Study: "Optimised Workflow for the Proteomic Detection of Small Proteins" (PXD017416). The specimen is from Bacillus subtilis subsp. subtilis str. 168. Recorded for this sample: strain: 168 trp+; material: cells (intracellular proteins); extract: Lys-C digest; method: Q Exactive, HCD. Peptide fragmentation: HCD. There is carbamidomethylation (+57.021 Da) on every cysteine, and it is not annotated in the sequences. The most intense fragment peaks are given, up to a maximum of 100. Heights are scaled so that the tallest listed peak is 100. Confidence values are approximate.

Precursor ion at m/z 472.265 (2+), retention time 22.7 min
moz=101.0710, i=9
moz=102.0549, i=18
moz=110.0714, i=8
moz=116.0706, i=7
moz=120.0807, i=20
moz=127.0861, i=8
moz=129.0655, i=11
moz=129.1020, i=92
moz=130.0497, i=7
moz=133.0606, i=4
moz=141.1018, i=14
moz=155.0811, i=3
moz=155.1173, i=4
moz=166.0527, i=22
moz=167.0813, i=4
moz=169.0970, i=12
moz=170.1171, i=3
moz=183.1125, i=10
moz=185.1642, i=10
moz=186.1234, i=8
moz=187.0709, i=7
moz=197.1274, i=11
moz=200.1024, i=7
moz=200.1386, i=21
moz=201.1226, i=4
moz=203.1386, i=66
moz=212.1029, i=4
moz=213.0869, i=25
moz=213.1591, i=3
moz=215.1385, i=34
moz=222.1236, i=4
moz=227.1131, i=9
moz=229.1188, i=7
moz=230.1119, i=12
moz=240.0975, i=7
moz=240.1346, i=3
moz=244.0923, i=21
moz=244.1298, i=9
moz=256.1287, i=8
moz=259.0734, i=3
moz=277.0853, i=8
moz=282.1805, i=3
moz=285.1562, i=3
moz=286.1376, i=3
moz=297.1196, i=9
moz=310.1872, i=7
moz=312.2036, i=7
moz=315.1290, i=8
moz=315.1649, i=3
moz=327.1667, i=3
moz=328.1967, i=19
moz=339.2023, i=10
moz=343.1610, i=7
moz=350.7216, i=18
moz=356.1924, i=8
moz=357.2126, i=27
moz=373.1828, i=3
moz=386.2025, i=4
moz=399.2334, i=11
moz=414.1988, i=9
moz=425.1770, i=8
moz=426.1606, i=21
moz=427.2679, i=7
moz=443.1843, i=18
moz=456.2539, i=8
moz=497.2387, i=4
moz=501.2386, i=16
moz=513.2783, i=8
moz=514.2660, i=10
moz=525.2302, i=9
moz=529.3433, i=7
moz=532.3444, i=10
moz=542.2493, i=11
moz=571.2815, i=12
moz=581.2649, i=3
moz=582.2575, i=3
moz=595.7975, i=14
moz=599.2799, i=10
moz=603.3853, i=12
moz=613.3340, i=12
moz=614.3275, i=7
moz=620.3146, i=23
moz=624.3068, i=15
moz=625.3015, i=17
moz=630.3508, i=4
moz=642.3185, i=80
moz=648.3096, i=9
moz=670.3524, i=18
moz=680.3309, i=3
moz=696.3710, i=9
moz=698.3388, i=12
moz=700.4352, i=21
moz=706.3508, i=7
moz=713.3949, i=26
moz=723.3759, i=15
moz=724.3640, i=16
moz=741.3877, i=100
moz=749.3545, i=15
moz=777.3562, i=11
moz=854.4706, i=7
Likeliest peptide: AKQAGGEVLA
Certainty: 0.99
Modifications: none | Calculated mass: 942.5134 Da | Matched intensity: 37% | Cleavages seen: 8 of 9 | Protein match: Small ribosomal subunit protein uS8 (rpsH, P12879) | Protein positions: 120-129 | Protein's organism: Bacillus subtilis | Precursor neutral mass: 942.515 Da | Termini: one end was not made by the enzyme | Order not shown by the fragments: A1-K2
Peaks accounted for:
203.1386  y_2
200.1386  b_2
328.1967  b_3
399.2334  b_4
456.2539  b_5
513.2783  b_6
642.3185  b_7
741.3877  b_8
854.4706  b_9
183.1125  b_2-NH3
310.1872  b_3-H2O
624.3068  b_7-H2O
723.3759  b_8-H2O
724.3640  b_8-NH3
614.3275  a_7
713.3949  a_8
244.0923  int. GGE
286.1376  int. GEV
315.1290  int. AGGE
343.1610  int. GGEV
101.0710  Imm-Q
102.0549  Imm-E